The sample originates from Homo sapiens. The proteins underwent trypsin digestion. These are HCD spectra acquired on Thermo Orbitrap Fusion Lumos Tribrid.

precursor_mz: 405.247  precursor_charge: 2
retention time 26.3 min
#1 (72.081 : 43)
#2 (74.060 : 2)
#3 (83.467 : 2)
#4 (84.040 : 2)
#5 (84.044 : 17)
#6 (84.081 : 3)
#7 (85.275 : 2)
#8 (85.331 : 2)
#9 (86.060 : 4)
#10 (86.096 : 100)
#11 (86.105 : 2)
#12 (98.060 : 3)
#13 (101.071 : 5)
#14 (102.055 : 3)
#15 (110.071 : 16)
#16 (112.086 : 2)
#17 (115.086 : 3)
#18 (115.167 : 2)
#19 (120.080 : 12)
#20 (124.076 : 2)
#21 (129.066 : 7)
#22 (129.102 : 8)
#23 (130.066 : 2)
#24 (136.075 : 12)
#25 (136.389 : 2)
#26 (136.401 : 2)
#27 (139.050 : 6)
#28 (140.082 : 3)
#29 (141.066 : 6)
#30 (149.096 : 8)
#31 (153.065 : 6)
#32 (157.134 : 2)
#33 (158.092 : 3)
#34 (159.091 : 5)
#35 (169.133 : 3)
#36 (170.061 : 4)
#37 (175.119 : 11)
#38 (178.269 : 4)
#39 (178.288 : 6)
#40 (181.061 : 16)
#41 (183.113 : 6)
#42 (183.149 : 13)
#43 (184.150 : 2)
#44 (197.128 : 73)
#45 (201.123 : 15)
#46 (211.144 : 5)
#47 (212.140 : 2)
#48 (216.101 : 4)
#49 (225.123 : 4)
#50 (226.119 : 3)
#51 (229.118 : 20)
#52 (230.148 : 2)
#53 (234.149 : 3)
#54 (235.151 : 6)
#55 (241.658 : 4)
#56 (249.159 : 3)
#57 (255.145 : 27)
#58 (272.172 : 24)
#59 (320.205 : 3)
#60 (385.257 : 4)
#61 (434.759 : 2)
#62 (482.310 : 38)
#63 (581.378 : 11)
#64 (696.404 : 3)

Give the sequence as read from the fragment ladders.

The precursor is at m/z 405.247, its charge is 2+, and its neutral mass is 808.479 Da.

Reading the y ions from the C-terminus, with water plus a proton (19.018) as the start:
y1 175.119: +156.101 = R
y2 272.172: +97.053 = P
y3 385.257: +113.085 = L/I
y4 482.310: +97.053 = P
y5 581.378: +99.068 = V
y6 696.404: +115.026 = D
MH+ minus the last y ion: 113.08 = L/I

The match is IDVPIPR (calculated mass 808.481 Da). The masses do not tell L from I, so that choice is not read from the ladders.

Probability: 99%
Interpreted peaks:
- 72.081: imm V
- 86.096: imm L/I
- 112.086: imm R-NH3
- 158.092: y1-NH3
- 169.133: int. VP-CO
- 175.119: y1
- 183.149: int. PI-CO
- 184.150: int. PI-CO M+1
- 197.128: int. VP
- 201.123: a2
- 211.144: int. PI
- 229.118: b2
- 241.658: y4^2
- 255.145: y2-NH3
- 272.172: y2
- 385.257: y3
- 482.310: y4
- 581.378: y5
- 696.404: y6